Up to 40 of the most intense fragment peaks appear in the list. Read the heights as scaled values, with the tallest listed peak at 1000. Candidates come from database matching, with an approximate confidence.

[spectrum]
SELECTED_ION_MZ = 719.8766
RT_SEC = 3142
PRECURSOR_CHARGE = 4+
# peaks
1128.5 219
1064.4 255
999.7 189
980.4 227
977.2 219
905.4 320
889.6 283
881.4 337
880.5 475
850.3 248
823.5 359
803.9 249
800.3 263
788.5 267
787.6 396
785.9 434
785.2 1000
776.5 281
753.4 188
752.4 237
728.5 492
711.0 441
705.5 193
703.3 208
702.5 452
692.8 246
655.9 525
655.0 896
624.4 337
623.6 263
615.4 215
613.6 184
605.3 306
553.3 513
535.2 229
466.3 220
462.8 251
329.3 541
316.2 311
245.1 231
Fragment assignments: 329.3: y3, 462.8: b8++, 466.3: y4, 535.2: b10++ or y5-H2O, 553.3: y5, 605.3: b17+++, 624.4: y6, 655.0: y13++, 692.8: b13++, 728.5: b14++, 752.4: y7, 785.2: b15++, 787.6: b7, 803.9: y16++, 823.5: y8, 850.3: b25+++, 880.5: y9, 881.4: y9 13C, 905.4: y18++, 977.2: y20++
Best candidate: RLIGSFLHGSMANALPM(+15.99)ALGAQASHPGR
Estimated confidence: 0.99
PTMs: oxidation on M17 | Intensity explained: 58%

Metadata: The sample originates from Cutibacterium granulosum DSM 20700. Protein digestion was performed with trypsin. Instrument = Orbitrap Fusion Lumos; fragmentation = CID. Fragment m/z values are accurate only to about 0.5.